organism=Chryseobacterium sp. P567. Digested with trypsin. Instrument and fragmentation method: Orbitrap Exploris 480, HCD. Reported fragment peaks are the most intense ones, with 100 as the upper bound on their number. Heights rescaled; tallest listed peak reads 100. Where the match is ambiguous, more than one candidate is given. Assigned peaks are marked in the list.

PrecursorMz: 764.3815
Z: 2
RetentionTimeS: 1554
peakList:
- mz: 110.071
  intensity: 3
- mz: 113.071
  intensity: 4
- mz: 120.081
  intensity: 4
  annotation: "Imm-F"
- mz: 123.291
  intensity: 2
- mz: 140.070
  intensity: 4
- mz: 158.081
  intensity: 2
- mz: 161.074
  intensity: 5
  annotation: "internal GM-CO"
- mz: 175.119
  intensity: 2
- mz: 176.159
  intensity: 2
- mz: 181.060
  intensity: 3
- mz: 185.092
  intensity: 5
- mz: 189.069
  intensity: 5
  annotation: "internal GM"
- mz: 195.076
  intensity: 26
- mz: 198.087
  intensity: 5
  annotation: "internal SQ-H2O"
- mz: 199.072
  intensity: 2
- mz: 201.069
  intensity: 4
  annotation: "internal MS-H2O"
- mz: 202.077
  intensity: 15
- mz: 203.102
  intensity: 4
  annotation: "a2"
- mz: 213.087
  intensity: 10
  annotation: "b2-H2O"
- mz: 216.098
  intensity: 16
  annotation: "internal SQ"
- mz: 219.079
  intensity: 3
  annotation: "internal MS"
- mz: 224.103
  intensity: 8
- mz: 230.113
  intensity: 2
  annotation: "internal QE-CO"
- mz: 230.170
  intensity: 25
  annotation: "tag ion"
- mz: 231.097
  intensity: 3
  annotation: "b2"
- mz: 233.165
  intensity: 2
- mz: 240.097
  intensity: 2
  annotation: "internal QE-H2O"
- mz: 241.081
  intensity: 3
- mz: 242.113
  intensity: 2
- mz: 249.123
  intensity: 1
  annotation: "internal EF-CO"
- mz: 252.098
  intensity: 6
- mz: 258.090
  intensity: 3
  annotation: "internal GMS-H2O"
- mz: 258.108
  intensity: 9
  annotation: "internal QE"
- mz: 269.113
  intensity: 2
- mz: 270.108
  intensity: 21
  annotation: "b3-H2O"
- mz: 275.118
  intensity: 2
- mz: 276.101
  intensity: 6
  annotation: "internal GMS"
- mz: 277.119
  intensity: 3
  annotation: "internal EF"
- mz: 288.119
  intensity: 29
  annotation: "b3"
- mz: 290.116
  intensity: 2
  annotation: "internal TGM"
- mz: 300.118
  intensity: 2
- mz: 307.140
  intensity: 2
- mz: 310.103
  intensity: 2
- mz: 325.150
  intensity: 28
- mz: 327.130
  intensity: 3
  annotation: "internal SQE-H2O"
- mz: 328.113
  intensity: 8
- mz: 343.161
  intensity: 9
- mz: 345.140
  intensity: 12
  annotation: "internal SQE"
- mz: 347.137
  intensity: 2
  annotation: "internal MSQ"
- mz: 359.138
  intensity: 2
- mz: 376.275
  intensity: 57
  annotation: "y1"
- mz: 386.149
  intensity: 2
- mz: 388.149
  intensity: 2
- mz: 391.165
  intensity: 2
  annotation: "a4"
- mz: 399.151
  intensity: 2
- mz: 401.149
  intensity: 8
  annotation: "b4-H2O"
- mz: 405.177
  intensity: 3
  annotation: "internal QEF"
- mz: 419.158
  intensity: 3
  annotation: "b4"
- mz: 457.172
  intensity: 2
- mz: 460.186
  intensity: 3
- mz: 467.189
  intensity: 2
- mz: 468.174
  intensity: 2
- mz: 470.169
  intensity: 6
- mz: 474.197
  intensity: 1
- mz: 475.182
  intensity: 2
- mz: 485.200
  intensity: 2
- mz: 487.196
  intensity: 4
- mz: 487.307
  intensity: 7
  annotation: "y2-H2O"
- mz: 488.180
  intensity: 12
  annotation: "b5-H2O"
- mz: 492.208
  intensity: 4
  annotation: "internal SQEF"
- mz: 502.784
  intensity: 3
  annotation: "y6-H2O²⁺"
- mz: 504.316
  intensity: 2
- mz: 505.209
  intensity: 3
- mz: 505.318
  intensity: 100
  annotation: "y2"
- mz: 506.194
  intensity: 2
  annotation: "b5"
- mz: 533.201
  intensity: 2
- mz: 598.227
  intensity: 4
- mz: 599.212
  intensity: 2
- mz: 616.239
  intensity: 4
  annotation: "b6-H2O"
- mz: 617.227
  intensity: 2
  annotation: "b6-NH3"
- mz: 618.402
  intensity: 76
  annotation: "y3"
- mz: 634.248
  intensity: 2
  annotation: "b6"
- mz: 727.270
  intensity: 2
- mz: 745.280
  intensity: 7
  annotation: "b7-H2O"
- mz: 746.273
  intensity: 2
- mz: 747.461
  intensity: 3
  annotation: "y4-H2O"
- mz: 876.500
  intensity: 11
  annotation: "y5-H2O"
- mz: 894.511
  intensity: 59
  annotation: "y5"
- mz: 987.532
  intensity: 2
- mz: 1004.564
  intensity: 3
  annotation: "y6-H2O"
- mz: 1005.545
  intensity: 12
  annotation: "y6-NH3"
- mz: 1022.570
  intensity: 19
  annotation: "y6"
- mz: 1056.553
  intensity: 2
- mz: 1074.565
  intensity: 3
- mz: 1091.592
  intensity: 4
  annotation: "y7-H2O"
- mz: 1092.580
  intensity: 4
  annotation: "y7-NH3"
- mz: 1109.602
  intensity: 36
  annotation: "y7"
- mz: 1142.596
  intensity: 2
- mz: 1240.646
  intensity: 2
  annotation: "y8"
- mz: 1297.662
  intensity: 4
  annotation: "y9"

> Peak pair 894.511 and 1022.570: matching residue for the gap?
Taking the difference yields 128.059, in agreement with glutamine (Q), residue mass 128.059.

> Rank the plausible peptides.
ETGMSQEFIEK[TMT6plex] (confidence 99%)

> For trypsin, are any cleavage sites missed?
Zero missed sites.

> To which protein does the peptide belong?
chorismate mutase (AOB46_10355, A0A0N0ZUF2, Chryseobacterium indologenes), residues 329 to 339; it is shared, with other genes numbering 2.